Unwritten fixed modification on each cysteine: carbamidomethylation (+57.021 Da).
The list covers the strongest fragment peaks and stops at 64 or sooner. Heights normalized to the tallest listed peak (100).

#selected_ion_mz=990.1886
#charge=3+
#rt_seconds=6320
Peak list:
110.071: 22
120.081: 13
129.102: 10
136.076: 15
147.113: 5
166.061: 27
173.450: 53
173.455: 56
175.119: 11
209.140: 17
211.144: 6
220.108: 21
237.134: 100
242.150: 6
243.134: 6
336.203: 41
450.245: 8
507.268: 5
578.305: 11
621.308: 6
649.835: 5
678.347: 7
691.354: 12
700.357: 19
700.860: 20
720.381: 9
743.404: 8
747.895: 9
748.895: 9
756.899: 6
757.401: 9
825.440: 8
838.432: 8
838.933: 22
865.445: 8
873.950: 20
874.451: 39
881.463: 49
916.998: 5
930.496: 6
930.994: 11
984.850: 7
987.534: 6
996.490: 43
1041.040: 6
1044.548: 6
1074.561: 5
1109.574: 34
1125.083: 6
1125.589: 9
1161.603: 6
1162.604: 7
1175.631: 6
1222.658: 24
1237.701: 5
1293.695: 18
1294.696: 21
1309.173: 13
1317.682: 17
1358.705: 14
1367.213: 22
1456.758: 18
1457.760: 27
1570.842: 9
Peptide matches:
* VHVGNNVGIGVDHTIYALIDGFVQFQR	very strong
Modifications: none | Molecular formula: C135H206N38O38 | Theoretical neutral mass: 2967.5355 Da | Precursor error: +2.8 ppm | Cleavages seen: 17 of 26 | Protein: Large ribosomal subunit protein bL27 (rpmA, A0AA86AKJ3) | Location: 45-71 | Species: Sulfurospirillum multivorans
What each peak is:
* 237.13 = b2
* 881.46 = y7
* 996.49 = y8
* 336.20 = b3
* 874.45 = b17^2+ iso1
* 1109.57 = y9
* 1457.76 = y12 iso1
* 1222.66 = y10
* 110.07 = imm(H)
* 1294.70 = y11 iso1
* 700.86 = b14^2+ iso1
* 873.95 = b17^2+
* 700.36 = b14^2+
* 1293.70 = y11
* 1456.76 = y12
* 209.14 = a2
* 136.08 = imm(Y)
* 120.08 = imm(F)
* 691.35 = b14-H2O^2+
* 175.12 = y1
* 930.99 = b18^2+ iso1
* 578.31 = y4
* 720.38 = b7
* 757.40 = b15^2+ iso1
* 747.90 = b15-H2O^2+
* 1125.59 = y20^2+ iso1
* 838.43 = b16^2+
* 450.25 = y3
* 1162.60 = b12 iso1
* 1161.60 = b12
* 1044.55 = b20^2+
* 756.90 = b15^2+
* 621.31 = b6
* 930.50 = b18^2+
* 1125.08 = y20^2+
* 649.84 = b13^2+
* 507.27 = b5

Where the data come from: Organisms in this study: Sulfurospirillum multivorans and Sulfurospirillum cavolei NBRC 109482. Sample conditions: material: cells; extract: crude extract, short SDS gel cleanup. The proteins were cleaved with trypsin. Data were collected with HCD fragmentation on Orbitrap Fusion.